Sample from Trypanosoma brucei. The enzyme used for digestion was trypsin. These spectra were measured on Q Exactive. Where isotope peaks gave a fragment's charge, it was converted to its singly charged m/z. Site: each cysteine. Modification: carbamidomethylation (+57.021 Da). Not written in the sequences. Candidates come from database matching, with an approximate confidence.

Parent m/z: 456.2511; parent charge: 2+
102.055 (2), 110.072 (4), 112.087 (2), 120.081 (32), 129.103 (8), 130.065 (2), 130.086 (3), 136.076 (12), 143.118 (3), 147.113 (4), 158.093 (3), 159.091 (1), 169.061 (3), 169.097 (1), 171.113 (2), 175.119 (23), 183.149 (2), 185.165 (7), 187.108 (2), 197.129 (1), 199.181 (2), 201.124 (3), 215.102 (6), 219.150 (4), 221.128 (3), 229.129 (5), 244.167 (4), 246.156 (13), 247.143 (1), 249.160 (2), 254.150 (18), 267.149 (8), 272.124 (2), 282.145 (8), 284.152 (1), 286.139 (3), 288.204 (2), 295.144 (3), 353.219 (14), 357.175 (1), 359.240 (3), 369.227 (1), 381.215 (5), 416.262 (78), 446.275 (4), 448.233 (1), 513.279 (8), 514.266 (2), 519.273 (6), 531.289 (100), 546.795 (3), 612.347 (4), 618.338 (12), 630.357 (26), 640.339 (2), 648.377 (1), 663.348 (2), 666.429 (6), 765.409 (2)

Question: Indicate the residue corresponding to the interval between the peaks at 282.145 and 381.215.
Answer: The spacing of 99.070 matches valine (V), whose residue mass is 99.068.

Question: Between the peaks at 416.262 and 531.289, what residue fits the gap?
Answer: Gap: 115.027 | Match: aspartate (D) | Residue mass: 115.027

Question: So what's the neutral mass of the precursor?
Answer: In daltons, 910.488, from (m/z − 1.00728) × 2.

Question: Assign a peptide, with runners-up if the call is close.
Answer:
- [-17.0265]-QGIVDGLAR (99%)

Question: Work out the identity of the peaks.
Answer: 112.087 [R-NH3 immonium]; 143.118 [internal GI-CO]; 158.093 [y1-NH3+]; 169.061 [b2+]; 171.113 [internal GI]; 175.119 [y1+]; 187.108 [internal VD-CO]; 215.102 [internal VD]; 229.129 [y2-NH3+]; 246.156 [y2+]; 254.150 [a3+]; 272.124 [internal VDG]; 282.145 [b3+]; 286.139 [internal DGL]; 353.219 [a4+]; 357.175 [internal DGLA]; 359.240 [y3+]; 381.215 [b4+]; 416.262 [y4+]; 513.279 [y5-H2O+]; 514.266 [y5-NH3+]; 531.289 [y5+]; 612.347 [y6-H2O+]; 630.357 [y6+]

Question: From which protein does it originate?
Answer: Ubiquitin carboxyl-terminal hydrolase, putative (Tb06.5F5.130, Q583R5), residues 307 to 315.

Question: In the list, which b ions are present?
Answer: b2, b3 and b4.